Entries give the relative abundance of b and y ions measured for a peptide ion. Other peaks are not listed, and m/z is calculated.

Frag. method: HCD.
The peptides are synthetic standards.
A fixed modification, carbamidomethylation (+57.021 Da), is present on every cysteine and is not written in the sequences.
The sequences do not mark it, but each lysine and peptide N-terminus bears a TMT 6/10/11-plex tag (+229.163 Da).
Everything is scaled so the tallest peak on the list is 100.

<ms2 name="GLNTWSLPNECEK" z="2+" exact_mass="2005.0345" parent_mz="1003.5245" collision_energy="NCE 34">
<peakList>
<Peak mz="287.192" rel_int="10" ann="b1"/>
<Peak mz="376.276" rel_int="29" ann="y1"/>
<Peak mz="400.276" rel_int="15" ann="b2"/>
<Peak mz="505.318" rel_int="7" ann="y2"/>
<Peak mz="514.319" rel_int="17" ann="b3"/>
<Peak mz="615.366" rel_int="23" ann="b4"/>
<Peak mz="665.349" rel_int="17" ann="y3"/>
<Peak mz="794.392" rel_int="9" ann="y4"/>
<Peak mz="801.446" rel_int="24" ann="b5"/>
<Peak mz="888.478" rel_int="41" ann="b6"/>
<Peak mz="908.435" rel_int="5" ann="y5"/>
<Peak mz="1001.562" rel_int="42" ann="b7"/>
<Peak mz="1005.487" rel_int="100" ann="y6"/>
<Peak mz="1118.571" rel_int="15" ann="y7"/>
<Peak mz="1205.603" rel_int="24" ann="y8"/>
<Peak mz="1212.657" rel_int="3" ann="b9"/>
<Peak mz="1341.700" rel_int="6" ann="b10"/>
<Peak mz="1391.683" rel_int="9" ann="y9"/>
<Peak mz="1492.730" rel_int="3" ann="y10"/>
<Peak mz="1606.773" rel_int="4" ann="y11"/>
</peakList>
</ms2>

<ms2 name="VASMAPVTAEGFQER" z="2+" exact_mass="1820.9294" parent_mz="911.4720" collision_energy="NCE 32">
<peakList>
<Peak mz="175.119" rel_int="34" ann="y1"/>
<Peak mz="304.162" rel_int="4" ann="y2"/>
<Peak mz="329.239" rel_int="76" ann="b1"/>
<Peak mz="400.276" rel_int="48" ann="b2"/>
<Peak mz="432.220" rel_int="4" ann="y3"/>
<Peak mz="487.308" rel_int="53" ann="b3"/>
<Peak mz="567.283" rel_int="2" ann="y10²⁺"/>
<Peak mz="579.289" rel_int="3" ann="y4"/>
<Peak mz="618.348" rel_int="64" ann="b4"/>
<Peak mz="636.310" rel_int="47" ann="y5"/>
<Peak mz="689.385" rel_int="100" ann="b5"/>
<Peak mz="765.353" rel_int="6" ann="y6"/>
<Peak mz="786.438" rel_int="4" ann="b6"/>
<Peak mz="836.390" rel_int="8" ann="y7"/>
<Peak mz="885.507" rel_int="18" ann="b7"/>
<Peak mz="937.437" rel_int="13" ann="y8"/>
<Peak mz="986.554" rel_int="11" ann="b8"/>
<Peak mz="1036.506" rel_int="5" ann="y9"/>
<Peak mz="1057.591" rel_int="7" ann="b9"/>
<Peak mz="1133.559" rel_int="86" ann="y10"/>
<Peak mz="1186.634" rel_int="16" ann="b10"/>
<Peak mz="1204.596" rel_int="35" ann="y11"/>
<Peak mz="1243.655" rel_int="6" ann="b11"/>
<Peak mz="1335.636" rel_int="17" ann="y12"/>
<Peak mz="1390.724" rel_int="4" ann="b12"/>
<Peak mz="1422.668" rel_int="30" ann="y13"/>
<Peak mz="1493.705" rel_int="55" ann="y14"/>
<Peak mz="1518.782" rel_int="2" ann="b13"/>
<Peak mz="1647.825" rel_int="6" ann="b14"/>
</peakList>
</ms2>

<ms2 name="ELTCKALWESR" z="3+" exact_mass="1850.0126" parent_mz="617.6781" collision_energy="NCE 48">
<peakList>
<Peak mz="175.119" rel_int="57" ann="y1"/>
<Peak mz="262.151" rel_int="100" ann="y2"/>
<Peak mz="289.140" rel_int="3" ann="y4²⁺"/>
<Peak mz="359.213" rel_int="69" ann="b1"/>
<Peak mz="391.194" rel_int="6" ann="y3"/>
<Peak mz="472.297" rel_int="25" ann="b2"/>
<Peak mz="545.820" rel_int="32" ann="b5²⁺"/>
<Peak mz="573.345" rel_int="17" ann="b3"/>
<Peak mz="577.273" rel_int="11" ann="y4"/>
<Peak mz="581.339" rel_int="23" ann="b6²⁺"/>
<Peak mz="637.881" rel_int="6" ann="b7²⁺"/>
<Peak mz="639.845" rel_int="1" ann="y8²⁺"/>
<Peak mz="690.357" rel_int="10" ann="y5"/>
<Peak mz="730.920" rel_int="1" ann="b8²⁺"/>
<Peak mz="733.375" rel_int="8" ann="b4"/>
<Peak mz="761.394" rel_int="8" ann="y6"/>
<Peak mz="1090.633" rel_int="1" ann="b5"/>
<Peak mz="1118.652" rel_int="2" ann="y7"/>
</peakList>
</ms2>

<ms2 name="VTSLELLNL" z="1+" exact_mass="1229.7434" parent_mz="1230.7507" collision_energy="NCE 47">
<peakList>
<Peak mz="329.239" rel_int="100" ann="b1"/>
<Peak mz="430.286" rel_int="79" ann="b2"/>
<Peak mz="517.318" rel_int="100" ann="b3"/>
<Peak mz="630.402" rel_int="27" ann="b4"/>
<Peak mz="759.445" rel_int="23" ann="b5"/>
<Peak mz="872.529" rel_int="2" ann="b6"/>
</peakList>
</ms2>

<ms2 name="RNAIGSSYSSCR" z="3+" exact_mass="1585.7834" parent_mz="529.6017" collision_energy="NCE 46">
<peakList>
<Peak mz="175.119" rel_int="100" ann="y1"/>
<Peak mz="193.639" rel_int="19" ann="b1²⁺"/>
<Peak mz="250.661" rel_int="26" ann="b2²⁺"/>
<Peak mz="286.179" rel_int="24" ann="b3²⁺"/>
<Peak mz="335.150" rel_int="6" ann="y2"/>
<Peak mz="342.721" rel_int="10" ann="b4²⁺"/>
<Peak mz="371.232" rel_int="9" ann="b5²⁺"/>
<Peak mz="386.271" rel_int="7" ann="b1"/>
<Peak mz="414.748" rel_int="11" ann="b6²⁺"/>
<Peak mz="422.182" rel_int="13" ann="y3"/>
<Peak mz="458.264" rel_int="30" ann="b7²⁺"/>
<Peak mz="500.314" rel_int="8" ann="b2"/>
<Peak mz="509.214" rel_int="48" ann="y4"/>
<Peak mz="539.796" rel_int="11" ann="b8²⁺"/>
<Peak mz="571.351" rel_int="7" ann="b3"/>
<Peak mz="583.312" rel_int="4" ann="b9²⁺"/>
<Peak mz="672.277" rel_int="26" ann="y5"/>
<Peak mz="684.435" rel_int="5" ann="b4"/>
<Peak mz="759.309" rel_int="21" ann="y6"/>
<Peak mz="846.341" rel_int="9" ann="y7"/>
<Peak mz="903.362" rel_int="38" ann="y8"/>
<Peak mz="915.521" rel_int="8" ann="b7"/>
<Peak mz="1016.447" rel_int="7" ann="y9"/>
</peakList>
</ms2>